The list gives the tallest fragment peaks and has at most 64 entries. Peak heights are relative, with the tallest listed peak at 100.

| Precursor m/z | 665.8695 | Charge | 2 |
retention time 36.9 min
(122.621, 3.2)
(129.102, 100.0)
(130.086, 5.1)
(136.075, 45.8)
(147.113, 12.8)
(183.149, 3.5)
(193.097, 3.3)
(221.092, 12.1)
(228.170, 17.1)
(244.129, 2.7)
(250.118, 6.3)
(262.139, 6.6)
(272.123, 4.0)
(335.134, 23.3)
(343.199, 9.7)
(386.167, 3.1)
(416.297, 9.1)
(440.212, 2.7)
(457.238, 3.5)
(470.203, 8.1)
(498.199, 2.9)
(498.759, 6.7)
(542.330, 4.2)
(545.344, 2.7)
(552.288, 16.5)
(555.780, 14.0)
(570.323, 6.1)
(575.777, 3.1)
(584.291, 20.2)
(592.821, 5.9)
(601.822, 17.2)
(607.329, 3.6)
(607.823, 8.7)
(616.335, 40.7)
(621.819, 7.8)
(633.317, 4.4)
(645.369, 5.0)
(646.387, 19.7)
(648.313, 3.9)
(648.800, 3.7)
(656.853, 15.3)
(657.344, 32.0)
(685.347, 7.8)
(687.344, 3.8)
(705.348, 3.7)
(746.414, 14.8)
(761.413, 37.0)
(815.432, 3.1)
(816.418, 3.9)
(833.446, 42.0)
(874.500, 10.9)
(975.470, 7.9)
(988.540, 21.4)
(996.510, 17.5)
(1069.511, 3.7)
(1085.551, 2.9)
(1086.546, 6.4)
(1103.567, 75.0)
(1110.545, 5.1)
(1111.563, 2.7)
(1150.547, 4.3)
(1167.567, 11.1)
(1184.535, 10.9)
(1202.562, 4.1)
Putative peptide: VKDNIDTELRK
Match confidence: very high
Lower-ranked matches: none
Modifications: none | Elemental formula: C56H99N17O20 | Explained intensity: 52% | Bond coverage: 9 of 10 | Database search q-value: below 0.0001 | Precursor neutral mass: 1329.724 Da | Order taken from the database: L9-R10
Labelled peaks: 129.102: y1-H2O, 130.086: y1-NH3, 147.113: y1, 228.170: b2, 244.129: internal KD, 343.199: b3, 416.297: y3, 440.212: b4-NH3, 457.238: b4, 542.330: a5, 545.344: y4, 552.288: y9^2, 570.323: b5, 592.821: b10^2, 607.329: y10-H2O^2, 607.823: y10-NH3^2, 616.335: y10^2, 646.387: y5, 685.347: b6, 761.413: y6, 874.500: y7, 988.540: y8, 1085.551: y9-H2O, 1086.546: y9-NH3, 1103.567: y9
Likely also present: YGNYSTNRLDK, 2+, precursor 665.82. Ions: 221.092: b2, 262.139: y2, 335.134: b3, 498.199: b4, 645.369: y5, 746.414: y6, 833.446: y7, 996.510: y8, 1069.511: b9, 1110.545: y9, 1167.567: y10, 1184.535: b10

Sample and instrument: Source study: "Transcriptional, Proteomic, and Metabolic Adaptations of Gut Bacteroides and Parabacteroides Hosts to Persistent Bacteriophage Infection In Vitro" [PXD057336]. Enzymatic digestion was performed using trypsin. The mass spectrometer used was Orbitrap Exploris 480, with HCD as the fragmentation method.